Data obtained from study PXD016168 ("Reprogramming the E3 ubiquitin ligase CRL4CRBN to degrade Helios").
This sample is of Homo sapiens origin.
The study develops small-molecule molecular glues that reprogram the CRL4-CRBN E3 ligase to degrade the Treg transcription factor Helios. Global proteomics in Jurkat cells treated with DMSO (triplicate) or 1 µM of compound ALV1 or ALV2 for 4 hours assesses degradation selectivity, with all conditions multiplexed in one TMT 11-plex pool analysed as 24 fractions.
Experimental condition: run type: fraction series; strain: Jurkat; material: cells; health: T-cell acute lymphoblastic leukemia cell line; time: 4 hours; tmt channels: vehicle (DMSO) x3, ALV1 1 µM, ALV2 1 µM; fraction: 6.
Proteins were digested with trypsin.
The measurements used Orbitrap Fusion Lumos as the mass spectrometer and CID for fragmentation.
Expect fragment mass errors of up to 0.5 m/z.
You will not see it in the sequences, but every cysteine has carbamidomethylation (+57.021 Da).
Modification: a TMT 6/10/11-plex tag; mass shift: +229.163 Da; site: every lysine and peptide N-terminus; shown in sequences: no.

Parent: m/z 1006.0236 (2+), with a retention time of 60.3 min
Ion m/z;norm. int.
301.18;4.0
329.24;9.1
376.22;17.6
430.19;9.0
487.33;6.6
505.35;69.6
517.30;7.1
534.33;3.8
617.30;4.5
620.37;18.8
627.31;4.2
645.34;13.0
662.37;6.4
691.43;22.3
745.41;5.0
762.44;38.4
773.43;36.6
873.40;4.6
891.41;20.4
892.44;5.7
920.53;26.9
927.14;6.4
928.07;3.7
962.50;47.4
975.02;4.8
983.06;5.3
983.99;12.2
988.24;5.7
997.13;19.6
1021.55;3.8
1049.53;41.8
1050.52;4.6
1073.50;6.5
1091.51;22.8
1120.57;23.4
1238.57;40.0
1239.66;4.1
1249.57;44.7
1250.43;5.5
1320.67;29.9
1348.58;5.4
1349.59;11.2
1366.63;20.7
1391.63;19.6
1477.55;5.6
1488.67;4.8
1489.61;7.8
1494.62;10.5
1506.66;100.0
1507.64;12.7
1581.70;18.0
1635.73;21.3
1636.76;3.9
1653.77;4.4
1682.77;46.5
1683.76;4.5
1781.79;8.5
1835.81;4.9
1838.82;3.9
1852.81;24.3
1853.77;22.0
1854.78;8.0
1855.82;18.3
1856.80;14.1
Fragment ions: y1 = 376.22 | y2 = 505.35 | y3 = 620.37 | y4 = 691.43 | y5 = 762.44 | y6 = 891.41 | y7 = 962.50 | y8 = 1091.51 | y9 = 1238.57 | y10 = 1366.63 | y11 = 1494.62 | y12 = 1581.70 | y13 = 1682.77 | b1 = 329.24 | b2 = 430.19 | b3 = 517.30 | b4 = 645.34 | b5 = 773.43 | b6 = 920.53 | b7 = 1049.53 | b8 = 1120.57 | b9 = 1249.57 | b10 = 1320.67 | b11 = 1391.63 | b12 = 1506.66 | b13 = 1635.73 | y2-H2O = 487.33 | y6-H2O = 873.40 | y8-H2O = 1073.50 | y10-H2O = 1348.58 | y10-NH3 = 1349.59 | b4-H2O = 627.31 | b12-H2O = 1488.67 | b12-NH3 = 1489.61 | a1 = 301.18 | a4 = 617.30 | a7 = 1021.55 | prec-H2O²⁺ = 997.13 | b7 isotope = 1050.52 | y9 isotope = 1239.66 | b9 isotope = 1250.43 | b12 isotope = 1507.64 | b13 isotope = 1636.76 | y13 isotope = 1683.76
Rank 1: VTSQQFEAEAADEK 99%
Theoretical neutral mass: 2010.0311 Da
Precursor mass error: +0.7 ppm
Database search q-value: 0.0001
Protein: Tetratricopeptide repeat protein 33 (TTC33, Q6PID6)
Protein's organism: Homo sapiens
Observed mass: 2010.033 Da
Residues whose order the peaks leave open: none